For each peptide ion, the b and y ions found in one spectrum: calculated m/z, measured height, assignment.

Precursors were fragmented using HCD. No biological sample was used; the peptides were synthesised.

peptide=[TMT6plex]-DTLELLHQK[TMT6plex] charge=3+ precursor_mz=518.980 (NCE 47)
x 321.200, int 7, ion y3(2+)
x 345.197, int 22, ion b1
x 376.276, int 37, ion y1
x 446.245, int 45, ion b2
x 504.334, int 42, ion y2
x 559.329, int 45, ion b3
x 641.393, int 11, ion y3
x 688.371, int 100, ion b4
x 754.477, int 1, ion y4
x 801.456, int 20, ion b5
x 914.540, int 3, ion b6

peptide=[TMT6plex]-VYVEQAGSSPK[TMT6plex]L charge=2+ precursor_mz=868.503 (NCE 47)
x 329.239, int 100, ion b1
x 489.360, int 7, ion y2
x 492.302, int 66, ion b2
x 586.413, int 31, ion y3
x 591.370, int 22, ion b3
x 673.445, int 6, ion y4
x 720.413, int 19, ion b4
x 760.477, int 2, ion y5
x 817.498, int 4, ion y6
x 848.472, int 11, ion b5
x 888.535, int 3, ion y7
x 919.509, int 3, ion b6
x 976.530, int 3, ion b7
x 1016.594, int 1, ion y8

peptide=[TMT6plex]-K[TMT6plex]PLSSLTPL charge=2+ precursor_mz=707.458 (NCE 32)
x 229.155, int 52, ion y2
x 330.202, int 7, ion y3
x 442.802, int 2, ion b4(2+)
x 486.318, int 8, ion b5(2+)
x 542.860, int 29, ion b6(2+)
x 587.428, int 11, ion b1
x 593.384, int 100, ion b7(2+)
x 641.910, int 2, ion b8(2+)
x 971.629, int 3, ion b5
x 1084.713, int 7, ion b6
x 1185.761, int 20, ion b7